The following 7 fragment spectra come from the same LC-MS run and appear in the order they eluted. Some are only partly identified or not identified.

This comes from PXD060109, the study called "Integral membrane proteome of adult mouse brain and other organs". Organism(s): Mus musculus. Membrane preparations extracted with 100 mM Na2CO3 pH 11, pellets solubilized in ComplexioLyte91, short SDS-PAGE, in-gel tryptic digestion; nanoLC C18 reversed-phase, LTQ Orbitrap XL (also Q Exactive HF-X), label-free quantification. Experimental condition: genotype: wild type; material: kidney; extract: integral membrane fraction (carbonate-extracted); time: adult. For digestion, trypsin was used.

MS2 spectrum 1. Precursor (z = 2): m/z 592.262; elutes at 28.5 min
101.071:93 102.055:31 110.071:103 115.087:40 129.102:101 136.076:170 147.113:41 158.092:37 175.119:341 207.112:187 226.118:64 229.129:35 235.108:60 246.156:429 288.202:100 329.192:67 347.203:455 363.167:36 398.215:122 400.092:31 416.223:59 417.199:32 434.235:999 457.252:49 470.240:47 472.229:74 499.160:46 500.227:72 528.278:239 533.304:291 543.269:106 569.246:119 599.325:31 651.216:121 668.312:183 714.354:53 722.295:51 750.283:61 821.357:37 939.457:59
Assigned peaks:
y1 175.119
y2 246.156
y3 347.203
y4 434.235
y5 533.304
y7 821.357
b2 235.108
b3 363.167
b4 500.227
b5 651.216
b6 750.283
y1-NH3 158.092
y2-NH3 229.129
y3-H2O 329.192
y4-H2O 416.223
a2 207.112
a4 472.229
a6 722.295
Imm-Q 101.071
Imm-H 110.071
Imm-Y 136.076
Best match: AYQHC[+47.9847]VSTAR
Posterior probability: 90%
Alternative assignments: none
PTMs: trioxidation on C5
Elemental formula: C47H74N16O18S
Bond coverage: 8 of 9
Order not fixed by the main ion series: A1-Y2

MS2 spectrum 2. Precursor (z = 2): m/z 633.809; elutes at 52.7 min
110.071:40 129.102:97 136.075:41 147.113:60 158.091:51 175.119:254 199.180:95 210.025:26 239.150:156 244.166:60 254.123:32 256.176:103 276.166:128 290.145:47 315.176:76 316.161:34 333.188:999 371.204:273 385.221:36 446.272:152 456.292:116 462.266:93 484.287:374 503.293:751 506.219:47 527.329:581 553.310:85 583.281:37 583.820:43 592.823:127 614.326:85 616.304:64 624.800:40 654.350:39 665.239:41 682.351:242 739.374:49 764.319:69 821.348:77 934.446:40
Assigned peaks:
y1 175.119
y2 276.166
y3 333.188
y4 446.272
y5 503.293
y9 2+ 506.219
b2 256.176
b3 371.204
b4 484.287
b6 764.319
b7 821.348
y1-NH3 158.091
y3-H2O 315.176
y3-NH3 316.161
y6-H2O 614.326
b2-NH3 239.150
a4 456.292
precursor-H2O 2+ 624.800
internal RDL 385.221
Best match: VRDLC[+47.9847]EGIGTR
Posterior probability: 90%
Alternative assignments: none
PTMs: trioxidation on C5
Elemental formula: C49H87N17O20S
Bond coverage: 8 of 10
Order not fixed by the main ion series: V1-R2, C5-E6

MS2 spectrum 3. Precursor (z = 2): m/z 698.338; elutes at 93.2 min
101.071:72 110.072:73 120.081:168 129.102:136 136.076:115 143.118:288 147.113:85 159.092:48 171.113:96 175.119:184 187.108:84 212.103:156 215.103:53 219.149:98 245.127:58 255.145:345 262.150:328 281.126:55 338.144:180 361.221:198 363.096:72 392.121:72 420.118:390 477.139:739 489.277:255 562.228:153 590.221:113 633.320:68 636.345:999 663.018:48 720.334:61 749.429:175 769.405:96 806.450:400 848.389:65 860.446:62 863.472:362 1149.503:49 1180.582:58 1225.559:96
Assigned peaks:
y1 175.119
y2 262.150
y3 361.221
y4 489.277
y5 636.345
y6 749.429
y7 806.450
y8 863.472
y12 1225.559
b2 171.113
b7 590.221
y2-NH3 245.127
a2 143.118
a7 562.228
internal VS 187.108
internal PGG 212.103
internal PGGC[+47.9847] 363.096
internal PGGC[+47.9847]G 420.118
internal PGGC[+47.9847]GG 477.139
Imm-Q 101.071
Imm-F 120.081
Best match: AVPGGC[+47.9847]GGIFQVSR
Posterior probability: 85%
Alternative assignments: none
PTMs: trioxidation on C6
Elemental formula: C58H94N18O20S
Bond coverage: 9 of 13
Order not fixed by the main ion series: A1-V2, P3-C6

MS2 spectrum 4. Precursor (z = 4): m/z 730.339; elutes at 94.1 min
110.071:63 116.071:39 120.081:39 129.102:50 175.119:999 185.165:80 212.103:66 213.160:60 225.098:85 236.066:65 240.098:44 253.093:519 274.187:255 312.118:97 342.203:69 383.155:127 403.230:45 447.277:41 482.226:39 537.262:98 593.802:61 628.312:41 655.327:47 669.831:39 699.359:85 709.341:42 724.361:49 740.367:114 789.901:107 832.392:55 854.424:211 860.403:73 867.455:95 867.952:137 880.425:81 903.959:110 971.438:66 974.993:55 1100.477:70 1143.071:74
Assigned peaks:
y1 175.119
y2 274.187
y5 709.341
y7 971.438
y8 1100.477
b2 253.093
b6 699.359
b9 2+ 537.262
b10 2+ 593.802
b15 2+ 860.403
b11-H2O 2+ 628.312
a2 225.098
internal VI-CO 185.165
internal PN 212.103
internal VI 213.160
Imm-H 110.071
Imm-F 120.081
Best match: DHPVIHPNYLSTETDVEDFRQC[+47.9847]VR
Posterior probability: 35%
Alternative assignments: none

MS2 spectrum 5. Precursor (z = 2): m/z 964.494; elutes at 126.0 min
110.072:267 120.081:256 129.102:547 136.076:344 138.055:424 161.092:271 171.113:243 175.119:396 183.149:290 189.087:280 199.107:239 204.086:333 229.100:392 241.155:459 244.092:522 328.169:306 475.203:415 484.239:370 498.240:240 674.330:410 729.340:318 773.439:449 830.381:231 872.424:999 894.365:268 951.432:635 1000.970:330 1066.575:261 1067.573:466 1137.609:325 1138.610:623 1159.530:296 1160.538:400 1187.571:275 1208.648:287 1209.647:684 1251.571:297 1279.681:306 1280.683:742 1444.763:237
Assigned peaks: -
Best match: no peptide assigned

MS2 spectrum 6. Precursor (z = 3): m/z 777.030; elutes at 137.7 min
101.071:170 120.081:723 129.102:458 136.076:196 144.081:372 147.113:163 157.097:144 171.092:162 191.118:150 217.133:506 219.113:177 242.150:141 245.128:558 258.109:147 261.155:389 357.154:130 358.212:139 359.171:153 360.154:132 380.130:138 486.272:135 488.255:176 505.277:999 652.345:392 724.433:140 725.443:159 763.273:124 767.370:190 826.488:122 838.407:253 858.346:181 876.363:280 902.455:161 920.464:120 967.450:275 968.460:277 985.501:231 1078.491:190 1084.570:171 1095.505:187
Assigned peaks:
y1 147.113
y2 261.155
y4 505.277
y5 652.345
y6 767.370
y7 838.407
y8 967.450
y9 1095.505
b3 380.130
b6 763.273
b7 876.363
y1-H2O 129.102
y9-NH3 1078.491
b7-H2O 858.346
internal PF-CO 217.133
internal IQ 242.150
internal PF 245.128
internal QE 258.109
internal LPF 358.212
internal PFN 359.171
internal DFP 360.154
internal PFIQ 486.272
Imm-Q 101.071
Imm-F 120.081
Imm-Y 136.076
y8 isotope 968.460
Best match: TMM[+15.9949]YYGLPFIQEADFPFNK picked at isotope +1
Posterior probability: 65%
Alternative assignments: TM[+15.9949]MYYGLPFIQEADFPFNK picked at isotope +1, probability 35%
Localization is not certain.

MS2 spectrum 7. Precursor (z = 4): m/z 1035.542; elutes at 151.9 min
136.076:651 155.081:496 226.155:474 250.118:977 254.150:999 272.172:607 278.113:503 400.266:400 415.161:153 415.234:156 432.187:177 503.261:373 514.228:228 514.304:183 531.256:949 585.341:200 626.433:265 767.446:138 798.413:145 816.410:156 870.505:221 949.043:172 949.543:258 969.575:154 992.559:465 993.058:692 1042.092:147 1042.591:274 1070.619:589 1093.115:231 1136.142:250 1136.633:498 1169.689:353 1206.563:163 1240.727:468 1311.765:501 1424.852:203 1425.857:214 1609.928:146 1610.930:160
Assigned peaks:
y2 272.172
y3 400.266
y5 626.433
y7 870.505
y8 969.575
y9 1070.619
y10 1169.689
y11 1240.727
y12 1311.765
y13 1424.852
y15 1609.928
y18 2+ 949.043
y19 2+ 992.559
y20 2+ 1042.092
y22 2+ 1136.142
b2 278.113
b4 432.187
b5 531.256
b8 798.413
b4-NH3 415.161
b5-NH3 514.228
a2 250.118
a5 503.261
internal PG 155.081
internal KP 226.155
internal PGV 254.150
internal PGLF 415.234
internal PGLFV 514.304
internal PGLFVA 585.341
Imm-Y 136.076
y18 2+ isotope 949.543
y19 2+ isotope 993.058
y20 2+ isotope 1042.591
y13 isotope 1425.857
y15 isotope 1610.930
Best match: NYPGVPGLFVAC[+57.0215]AYSGTLSTVSSSINALAAVTVEDLIKPR picked at isotope +1
Posterior probability: 75%
Alternative assignments: none